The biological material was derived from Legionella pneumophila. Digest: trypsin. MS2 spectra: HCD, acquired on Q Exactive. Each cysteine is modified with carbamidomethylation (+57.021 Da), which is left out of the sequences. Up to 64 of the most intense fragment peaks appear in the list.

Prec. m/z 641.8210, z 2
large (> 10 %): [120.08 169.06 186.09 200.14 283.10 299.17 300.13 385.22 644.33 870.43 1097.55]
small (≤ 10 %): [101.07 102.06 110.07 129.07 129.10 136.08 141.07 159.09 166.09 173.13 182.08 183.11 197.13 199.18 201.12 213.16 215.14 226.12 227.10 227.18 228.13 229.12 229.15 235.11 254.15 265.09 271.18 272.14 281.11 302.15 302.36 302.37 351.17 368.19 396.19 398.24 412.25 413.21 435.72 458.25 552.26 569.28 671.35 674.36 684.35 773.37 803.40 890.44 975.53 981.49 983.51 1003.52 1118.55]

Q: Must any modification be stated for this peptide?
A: No, none.

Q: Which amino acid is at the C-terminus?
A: Tryptophan, W.

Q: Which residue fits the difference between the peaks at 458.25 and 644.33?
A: For a gap of 186.08, the match is tryptophan (W), with residue mass 186.08.

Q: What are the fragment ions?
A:
| m/z | ion |
|---|---|
| 101.07 | imm. Q |
| 102.06 | imm. E |
| 159.09 | imm. W |
| 169.06 | b2-17 |
| 186.09 | b2 |
| 200.14 | NL-28 internal |
| 227.10 | PE internal |
| 228.13 | NL internal |
| 272.14 | a3 |
| 283.10 | b3-17 |
| 300.13 | b3 |
| 302.15 | y2 |
| 385.22 | a4 |
| 396.19 | b4-17 |
| 413.21 | b4 |
| 435.72 | y6^2+ |
| 458.25 | y3 |
| 569.28 | PEWR internal |
| 644.33 | y4 |
| 773.37 | y5 |
| 870.43 | y6 |
| 981.49 | b8 |
| 983.51 | y7 |
| 1097.55 | y8 |

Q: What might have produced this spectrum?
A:
* GQNLPEWRPW 0.99